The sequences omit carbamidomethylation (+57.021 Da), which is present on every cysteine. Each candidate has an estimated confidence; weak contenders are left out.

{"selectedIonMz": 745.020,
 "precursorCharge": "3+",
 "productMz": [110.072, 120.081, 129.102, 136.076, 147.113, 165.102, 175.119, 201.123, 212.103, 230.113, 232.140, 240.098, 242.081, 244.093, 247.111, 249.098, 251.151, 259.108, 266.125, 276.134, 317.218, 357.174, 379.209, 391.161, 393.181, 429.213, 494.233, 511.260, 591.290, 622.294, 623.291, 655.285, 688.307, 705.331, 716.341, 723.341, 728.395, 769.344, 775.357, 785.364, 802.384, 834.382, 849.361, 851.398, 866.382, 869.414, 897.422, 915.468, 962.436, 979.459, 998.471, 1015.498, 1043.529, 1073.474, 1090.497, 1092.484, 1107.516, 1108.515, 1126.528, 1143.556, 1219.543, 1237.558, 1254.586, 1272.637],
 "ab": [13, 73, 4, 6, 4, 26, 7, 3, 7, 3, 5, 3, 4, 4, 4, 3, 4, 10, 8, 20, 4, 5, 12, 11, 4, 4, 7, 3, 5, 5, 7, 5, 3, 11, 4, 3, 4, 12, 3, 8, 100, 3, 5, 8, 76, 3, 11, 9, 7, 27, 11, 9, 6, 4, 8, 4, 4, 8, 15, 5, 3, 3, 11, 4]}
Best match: FQDLQHQTQQLPNM(ox)EFGR
Assignment confidence: very strong
Backbone bonds with an ion: 11 of 17
Source protein: peptidylprolyl isomerase (LOC118265865, A0A2H1V350)
Position in protein: 300-317
Protein's organism: Spodoptera frugiperda
Neutral mass: 2232.038 Da
Stretches of unproven order: F1-Q2, L4-Q7, P12-N13, M14-E15
Peaks accounted for: imm(H) at 110.072, imm(F) at 120.081, y(1) at 175.119, int PN at 212.103, int QT at 230.113, y(2) at 232.140, int QD at 244.093, b(2)-NH3 at 259.108, int QH at 266.125, b(2) at 276.134, y(3) at 379.209, b(3) at 391.161, int DLQH at 494.233, y(5)-CH4SO at 591.290, y(5) at 655.285, y(6)-CH4SO at 705.331, y(7)-CH4SO at 802.384, y(7)-NH3 at 849.361, y(7) at 866.382, b(7) at 897.422, y(8)-CH4SO at 915.468, y(8)-NH3 at 962.436, y(8) at 979.459, b(8) at 998.471, y(9)-CH4SO at 1043.529, y(9)-NH3 at 1090.497, y(9) at 1107.516, b(9)-H2O at 1108.515, b(9) at 1126.528, b(10)-NH3 at 1237.558, b(10) at 1254.586, y(11)-CH4SO at 1272.637

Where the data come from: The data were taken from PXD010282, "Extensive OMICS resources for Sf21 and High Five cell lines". Species in the dataset: Spodoptera frugiperda and Trichoplusia ni. Sample details: strain: Sf21; material: cells; extract: tryptic peptides, high pH reversed-phase prefractionated; method: MaxQuant Andromeda peak list, HCD FTMS. Digestion enzyme: trypsin. Note that fragments of known charge are reported as if singly charged.